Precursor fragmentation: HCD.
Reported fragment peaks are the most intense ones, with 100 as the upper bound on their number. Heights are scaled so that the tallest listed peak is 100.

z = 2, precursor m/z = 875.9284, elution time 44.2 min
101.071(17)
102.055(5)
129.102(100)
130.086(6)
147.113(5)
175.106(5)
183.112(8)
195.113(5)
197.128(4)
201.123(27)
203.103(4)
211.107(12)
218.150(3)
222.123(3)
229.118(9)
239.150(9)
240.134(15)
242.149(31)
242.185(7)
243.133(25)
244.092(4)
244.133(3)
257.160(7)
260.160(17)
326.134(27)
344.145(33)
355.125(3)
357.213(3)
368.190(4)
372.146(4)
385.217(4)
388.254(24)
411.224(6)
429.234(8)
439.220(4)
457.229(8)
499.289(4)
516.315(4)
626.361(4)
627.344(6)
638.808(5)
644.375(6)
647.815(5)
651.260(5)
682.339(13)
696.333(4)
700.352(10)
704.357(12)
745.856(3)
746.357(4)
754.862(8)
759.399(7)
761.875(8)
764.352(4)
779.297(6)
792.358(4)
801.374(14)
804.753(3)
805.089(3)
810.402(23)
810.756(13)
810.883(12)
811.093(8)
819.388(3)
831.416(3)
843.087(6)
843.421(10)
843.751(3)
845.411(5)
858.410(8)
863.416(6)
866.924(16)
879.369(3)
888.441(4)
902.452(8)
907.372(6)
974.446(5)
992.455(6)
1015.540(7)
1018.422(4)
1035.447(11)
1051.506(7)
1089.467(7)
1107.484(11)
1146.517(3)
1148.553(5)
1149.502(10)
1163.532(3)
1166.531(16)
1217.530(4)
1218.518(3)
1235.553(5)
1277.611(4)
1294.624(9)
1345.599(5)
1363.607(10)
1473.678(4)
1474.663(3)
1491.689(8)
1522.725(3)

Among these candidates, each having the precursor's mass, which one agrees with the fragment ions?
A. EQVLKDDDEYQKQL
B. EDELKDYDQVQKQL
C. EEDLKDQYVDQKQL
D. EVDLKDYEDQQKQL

Candidate D.

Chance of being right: 99%
Peak annotations: imm Q 101.071; a1 102.055; a2 201.123; b2-H2O 211.107; b2 229.118; y2-H2O 242.149; internal-LK 242.185; y2-NH3 243.133; internal-DQ 244.092; internal-QK 257.160; y2 260.160; b3-H2O 326.134; b3 344.145; internal-DLK 357.213; internal-QQK 385.217; y3 388.254; a4 429.234; b4-H2O 439.220; b4 457.229; y4-NH3 499.289; y4 516.315; y5-NH3 627.344; y10-H2O++ 638.808; y5 644.375; y10++ 647.815; b6-H2O 682.339; b6 700.352; y11++ 704.357; b12++ 746.357; y6 759.399; y12++ 761.875; b13-H2O++ 801.374; b7-H2O 845.411; b7 863.416; prec-H2O++ 866.924; y7 888.441; b8-H2O 974.446; b8 992.455; y8 1051.506; b9-H2O 1089.467; b9 1107.484; y9-NH3 1149.502; y9 1166.531; b10-H2O 1217.530; b10-NH3 1218.518; b10 1235.553; y10-NH3 1277.611; y10 1294.624; b11-H2O 1345.599; b11 1363.607; b12-H2O 1473.678; b12-NH3 1474.663; b12 1491.689; y12 1522.725